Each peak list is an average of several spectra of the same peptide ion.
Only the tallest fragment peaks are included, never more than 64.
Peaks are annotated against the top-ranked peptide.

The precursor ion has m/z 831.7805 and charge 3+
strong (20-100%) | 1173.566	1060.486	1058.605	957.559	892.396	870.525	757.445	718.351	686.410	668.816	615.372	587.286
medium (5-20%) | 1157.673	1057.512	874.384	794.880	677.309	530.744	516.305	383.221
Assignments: 516.305 [y4], 615.372 [y5], 677.309 [b6], 686.410 [y6], 757.445 [y7], 870.525 [y8], 874.384 [b8-H2O], 892.396 [b8], 957.559 [y9], 1058.605 [y10], 1060.486 [b10], 1157.673 [y11], 1173.566 [b11]
Best candidate: LDSTM[+15.9949]ISQPAIYVTSLAAVEVLR (0.99)
Mods: oxidation on M5
Stretches of unproven order: L1-I6, S7-Q8, P9-A10, E20-R23

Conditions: The origin of the sample is Zea mays. Frag. method: CID.